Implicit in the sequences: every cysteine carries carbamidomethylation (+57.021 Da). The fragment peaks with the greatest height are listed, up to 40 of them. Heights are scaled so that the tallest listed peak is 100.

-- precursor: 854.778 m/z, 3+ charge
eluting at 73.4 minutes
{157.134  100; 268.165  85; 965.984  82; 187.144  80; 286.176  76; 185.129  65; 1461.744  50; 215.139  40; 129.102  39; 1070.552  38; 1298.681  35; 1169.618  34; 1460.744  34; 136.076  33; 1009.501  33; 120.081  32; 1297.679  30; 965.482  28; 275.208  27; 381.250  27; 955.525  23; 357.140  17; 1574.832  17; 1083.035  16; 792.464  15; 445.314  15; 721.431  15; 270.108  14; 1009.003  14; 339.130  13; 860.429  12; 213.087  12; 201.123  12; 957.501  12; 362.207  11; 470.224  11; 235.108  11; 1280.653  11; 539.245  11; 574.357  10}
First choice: AITIFSPDGSLYQVDYAFEAVKK
P(correct): 99%
PTMs: none; Molecular formula: C120H180N26O36; Theoretical neutral mass: 2561.3054 Da; Cleavages seen: 14 of 22; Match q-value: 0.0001; Measured neutral mass: 2561.312 Da
Identified fragments:
- 120.081: immonium F
- 129.102: y1-18
- 136.076: immonium Y
- 157.134: a2
- 185.129: b2
- 187.144: internal-IT-28
- 201.123: internal-SL
- 213.087: internal-PD
- 215.139: internal-IT
- 235.108: internal-FS
- 268.165: b3-18
- 270.108: internal-PDG
- 275.208: y2
- 286.176: b3
- 357.140: internal-SPDG
- 362.207: internal-TIF
- 381.250: b4-18
- 445.314: y4
- 470.224: internal-PDGSL
- 574.357: y5
- 721.431: y6
- 792.464: y7
- 955.525: y8
- 965.482: y17^2
- 1009.003: y18^2
- 1009.501: y18^2+i
- 1070.552: y9
- 1169.618: y10
- 1280.653: y11-17
- 1297.679: y11
- 1298.681: y11+i
- 1460.744: y12
- 1461.744: y12+i

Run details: The sample: organism: Metallosphaera javensis; material: whole cells; treatment: none (host monoculture). Digestion of the proteins employed trypsin. The fragmentation method was HCD, and the measurements were made on Orbitrap Exploris 480.